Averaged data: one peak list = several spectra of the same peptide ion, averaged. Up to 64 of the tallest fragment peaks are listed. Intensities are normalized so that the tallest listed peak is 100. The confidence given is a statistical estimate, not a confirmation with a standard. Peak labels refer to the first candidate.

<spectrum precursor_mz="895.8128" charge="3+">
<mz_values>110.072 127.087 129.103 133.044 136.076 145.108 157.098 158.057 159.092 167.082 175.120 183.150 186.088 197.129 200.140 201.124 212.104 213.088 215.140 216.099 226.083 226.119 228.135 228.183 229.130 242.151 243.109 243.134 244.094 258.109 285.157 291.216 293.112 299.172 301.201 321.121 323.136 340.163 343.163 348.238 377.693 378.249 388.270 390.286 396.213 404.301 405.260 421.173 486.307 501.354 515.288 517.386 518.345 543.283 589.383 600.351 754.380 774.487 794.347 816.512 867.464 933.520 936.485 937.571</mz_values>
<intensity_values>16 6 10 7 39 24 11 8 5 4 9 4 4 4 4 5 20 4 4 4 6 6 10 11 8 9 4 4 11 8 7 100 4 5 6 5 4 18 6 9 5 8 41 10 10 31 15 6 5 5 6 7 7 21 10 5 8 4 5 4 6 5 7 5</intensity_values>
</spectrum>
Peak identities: 110.07 = imm(H), 136.08 = imm(Y), 145.11 = cleaved tag, 291.22 = y1, 340.16 = PNQ internal, 343.16 = NEV internal, 377.69 = b5^2, 396.21 = b2, 404.30 = y2, 421.17 = YEQ internal, 515.29 = a3, 517.39 = y3, 543.28 = b3, 754.38 = b5, 774.49 = y5, 867.46 = b6, 936.49 = b7-18
Candidate peptides:
- (itraq4)-HNFPNISPNQINEVYEQIIK(itraq4) | 0.90
Chemical formula: C116[13C]6H189N31[15N]2O35
Theoretical neutral mass: 2684.4166 Da
Cleavages seen: 8 of 19
Residues whose order the peaks leave open: H1-N2, P4-N5, S7-Y15, E16-Q17

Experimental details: The biological source of the sample is Plasmodium falciparum. The experiment used HCD for fragmentation.